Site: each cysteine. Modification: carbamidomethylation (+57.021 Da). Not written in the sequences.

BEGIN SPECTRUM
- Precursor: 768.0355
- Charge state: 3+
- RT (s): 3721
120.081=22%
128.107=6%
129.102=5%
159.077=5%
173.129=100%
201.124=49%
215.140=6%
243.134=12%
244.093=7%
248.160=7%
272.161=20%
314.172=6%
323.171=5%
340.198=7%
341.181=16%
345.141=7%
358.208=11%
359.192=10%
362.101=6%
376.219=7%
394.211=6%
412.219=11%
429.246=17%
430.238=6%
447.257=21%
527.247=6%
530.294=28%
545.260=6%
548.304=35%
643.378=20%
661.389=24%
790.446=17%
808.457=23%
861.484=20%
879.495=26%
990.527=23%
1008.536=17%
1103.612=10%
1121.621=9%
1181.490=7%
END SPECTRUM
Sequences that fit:
1) SIASADMDFN[Deamidated]QLEAFLTAQTK, probability 65%
2) SIASADMDFNQ[Deamidated]LEAFLTAQTK, probability 35%
Protein match: COMM domain-containing protein 1 (COMMD1, Q8N668)
Protein positions: 61-81
Precursor neutral mass: 2301.085 Da
Matched peaks, taking the likeliest candidate: 248.160 is y2, 376.219 is y3, 447.257 is y4, 548.304 is y5, 661.389 is y6, 808.457 is y7, 879.495 is y8, 1008.536 is y9, 1121.621 is y10, 201.124 is b2, 272.161 is b3, 359.192 is b4, 545.260 is b6, 1181.490 is b11, 129.102 is y1-H2O, 358.208 is y3-H2O, 429.246 is y4-H2O, 530.294 is y5-H2O, 643.378 is y6-H2O, 790.446 is y7-H2O, 861.484 is y8-H2O, 990.527 is y9-H2O, 1103.612 is y10-H2O, 341.181 is b4-H2O, 412.219 is b5-H2O, 527.247 is b6-H2O, 173.129 is a2, 159.077 is internal-AS, 215.140 is internal-LT, 243.134 is internal-LE, 244.093 is internal-N[Deamidated]Q, 314.172 is internal-LEA, 345.141 is internal-ASAD, 362.101 is internal-DMD, 120.081 is imm(F)

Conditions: Sample from Homo sapiens. Digested with trypsin. MS/MS fragmentation: HCD.